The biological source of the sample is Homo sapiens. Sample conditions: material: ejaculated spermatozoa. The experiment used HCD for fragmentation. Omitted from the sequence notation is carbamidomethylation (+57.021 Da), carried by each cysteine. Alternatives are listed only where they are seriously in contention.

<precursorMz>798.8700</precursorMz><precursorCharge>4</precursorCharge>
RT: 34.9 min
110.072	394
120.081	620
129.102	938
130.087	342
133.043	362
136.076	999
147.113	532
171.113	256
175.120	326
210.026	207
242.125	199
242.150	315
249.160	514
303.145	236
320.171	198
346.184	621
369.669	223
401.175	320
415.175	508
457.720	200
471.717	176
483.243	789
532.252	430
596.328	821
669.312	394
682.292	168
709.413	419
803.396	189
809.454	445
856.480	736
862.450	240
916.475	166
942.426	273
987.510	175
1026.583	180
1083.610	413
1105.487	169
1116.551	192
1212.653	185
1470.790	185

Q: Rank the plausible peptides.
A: YRPDHCIYGSNCQEAEEGGIFILHGNR (fairly high, 90%)

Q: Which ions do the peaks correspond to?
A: 175.120 y1, 346.184 y3, 483.243 y4, 242.125 y4^2, 596.328 y5, 709.413 y6, 856.480 y7, 1026.583 y9, 1083.610 y10, 1212.653 y11, 320.171 b2, 532.252 b4, 669.312 b5, 415.175 b6^2, 942.426 b7, 471.717 b7^2, 1105.487 b8, 682.292 b11^2, 303.145 b2-NH3, 171.113 internal GI, 110.072 H immonium, 120.081 F immonium, 133.043 C(cam) immonium, 136.076 Y immonium

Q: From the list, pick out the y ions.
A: y1, y3, y4, y5, y6, y7, y9, y10 and y11.

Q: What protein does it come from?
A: Glucoside xylosyltransferase 1 (GXYLT1, Q4G148), residues 341 to 367.

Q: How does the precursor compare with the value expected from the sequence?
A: Referenced to the computed m/z of 798.8648, the error is +6.5 ppm.